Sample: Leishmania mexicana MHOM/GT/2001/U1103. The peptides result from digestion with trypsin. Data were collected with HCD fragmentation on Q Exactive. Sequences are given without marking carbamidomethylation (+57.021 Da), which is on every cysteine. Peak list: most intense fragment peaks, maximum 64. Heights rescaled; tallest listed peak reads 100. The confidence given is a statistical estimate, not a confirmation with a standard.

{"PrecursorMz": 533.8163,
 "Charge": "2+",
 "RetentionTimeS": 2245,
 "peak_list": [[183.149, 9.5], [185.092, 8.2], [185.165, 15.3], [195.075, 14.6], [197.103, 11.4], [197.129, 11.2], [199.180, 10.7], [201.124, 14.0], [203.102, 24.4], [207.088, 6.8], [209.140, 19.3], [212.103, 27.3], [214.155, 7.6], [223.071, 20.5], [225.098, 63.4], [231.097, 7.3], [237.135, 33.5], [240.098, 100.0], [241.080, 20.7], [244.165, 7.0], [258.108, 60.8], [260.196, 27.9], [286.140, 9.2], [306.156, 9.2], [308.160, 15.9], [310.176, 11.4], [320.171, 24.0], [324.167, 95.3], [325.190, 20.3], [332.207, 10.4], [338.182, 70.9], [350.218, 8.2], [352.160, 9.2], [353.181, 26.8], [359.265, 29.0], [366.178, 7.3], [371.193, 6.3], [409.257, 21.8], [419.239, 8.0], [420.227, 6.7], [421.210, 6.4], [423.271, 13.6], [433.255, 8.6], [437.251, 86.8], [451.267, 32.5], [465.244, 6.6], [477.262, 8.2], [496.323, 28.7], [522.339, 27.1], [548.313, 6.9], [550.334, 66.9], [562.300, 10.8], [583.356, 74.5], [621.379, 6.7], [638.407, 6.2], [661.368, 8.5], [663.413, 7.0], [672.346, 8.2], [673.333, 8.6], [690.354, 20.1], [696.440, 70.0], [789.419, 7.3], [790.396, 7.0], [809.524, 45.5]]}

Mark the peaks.
y2+ +LK (260.196) | y3+ +V (359.265) | y4+ +H (496.323) | y5+ +S (583.356) | y6+ +L (696.440) | y7+ +I (809.524) | b2+ +EQ (258.108) | b3+ +I (371.193) | b2-H2O+ (240.098) | b2-NH3+ (241.080) | b3-H2O+ (353.181) | b6-H2O+ (690.354) | b7-H2O+ (789.419) | internal SHV-H2O (306.156) | internal LSH-H2O (320.171) | internal SHV (324.167) | internal LSH (338.182) | internal HVL (350.218) | internal LSHV (437.251) | internal ILSH (451.267)

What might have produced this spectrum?
EQILSHVLK - 0.99

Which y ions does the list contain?
y2, y3, y4, y5, y6 and y7.

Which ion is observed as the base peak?
For m/z 240.098, the assignment is b2-H2O+: the first 2 residues (EQ), charge 1+ after loss of water.

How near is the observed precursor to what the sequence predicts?
Calculated m/z: 533.8164; error: -0.2 ppm.